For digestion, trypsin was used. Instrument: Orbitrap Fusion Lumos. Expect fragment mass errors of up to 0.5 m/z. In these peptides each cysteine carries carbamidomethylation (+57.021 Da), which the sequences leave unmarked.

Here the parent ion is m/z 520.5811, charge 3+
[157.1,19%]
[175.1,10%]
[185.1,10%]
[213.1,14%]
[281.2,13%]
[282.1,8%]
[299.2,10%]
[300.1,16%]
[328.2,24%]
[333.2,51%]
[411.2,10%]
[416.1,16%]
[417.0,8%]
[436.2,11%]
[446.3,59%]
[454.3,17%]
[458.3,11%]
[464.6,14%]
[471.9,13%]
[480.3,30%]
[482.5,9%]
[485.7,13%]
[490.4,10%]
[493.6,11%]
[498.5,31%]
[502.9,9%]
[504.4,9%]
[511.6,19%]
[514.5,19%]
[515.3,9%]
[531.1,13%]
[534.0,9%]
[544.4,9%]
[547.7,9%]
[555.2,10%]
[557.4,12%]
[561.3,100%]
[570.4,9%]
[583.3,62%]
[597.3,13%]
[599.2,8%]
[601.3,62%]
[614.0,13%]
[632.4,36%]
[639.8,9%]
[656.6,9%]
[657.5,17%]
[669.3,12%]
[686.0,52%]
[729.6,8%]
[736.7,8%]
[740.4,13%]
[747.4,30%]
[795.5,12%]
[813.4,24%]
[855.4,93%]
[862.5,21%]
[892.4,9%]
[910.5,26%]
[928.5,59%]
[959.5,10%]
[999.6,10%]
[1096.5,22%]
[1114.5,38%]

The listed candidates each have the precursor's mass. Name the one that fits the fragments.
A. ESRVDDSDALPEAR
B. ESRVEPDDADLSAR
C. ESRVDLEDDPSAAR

B, ESRVEPDDADLSAR.

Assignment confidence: near certain, 99%
Fragment ions: y1-H2O 157.1; y1 175.1; y5(2+) 281.2; y3 333.2; y4 446.3; b4-H2O 454.3; y9(2+) 480.3; y5-NH3 544.4; y5 561.3; b5-H2O 583.3; b5 601.3; y6 632.4; y7-H2O 729.6; y7 747.4; b7 813.4; y8 862.5; b8 928.5; y9 959.5; b9 999.6; b10-H2O 1096.5; b10 1114.5